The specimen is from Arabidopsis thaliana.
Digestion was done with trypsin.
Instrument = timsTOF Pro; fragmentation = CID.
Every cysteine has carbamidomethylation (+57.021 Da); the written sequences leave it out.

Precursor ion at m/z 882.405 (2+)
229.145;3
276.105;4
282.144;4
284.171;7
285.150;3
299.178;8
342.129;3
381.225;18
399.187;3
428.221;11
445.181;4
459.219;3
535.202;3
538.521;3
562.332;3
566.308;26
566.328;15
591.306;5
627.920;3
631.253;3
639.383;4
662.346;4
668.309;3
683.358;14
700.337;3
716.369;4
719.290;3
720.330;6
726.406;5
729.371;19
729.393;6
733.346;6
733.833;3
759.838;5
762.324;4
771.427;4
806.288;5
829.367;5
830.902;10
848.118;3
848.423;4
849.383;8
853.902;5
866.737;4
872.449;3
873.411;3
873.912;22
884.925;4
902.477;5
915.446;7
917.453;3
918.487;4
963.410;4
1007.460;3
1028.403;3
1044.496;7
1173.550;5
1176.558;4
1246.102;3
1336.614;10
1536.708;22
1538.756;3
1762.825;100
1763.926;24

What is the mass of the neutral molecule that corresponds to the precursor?
1762.795 Da, from (m/z − 1.00728) × 2.

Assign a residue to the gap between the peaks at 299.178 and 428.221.
Measured gap 129.043 versus residue mass 129.043: a match to glutamate (E).

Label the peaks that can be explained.
y2 +HK 284.17
y3 +P 381.23
y5 +GQ 566.31
y6 +Y 729.37
y7 +W 915.45
y8 +E 1044.50
y9 +E 1173.55
y10 +Y 1336.61
y12 +AE 1536.71
b3 +NIA 299.18
b4 +E 428.22
b6 +YE 720.33
b7 +E 849.38
y12-H2O++ 759.84
b3-NH3 282.14
parent-H2O++ 873.41
parent-NH3++ 873.91

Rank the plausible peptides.
#1 NIAEYEEWYGQPHK: very high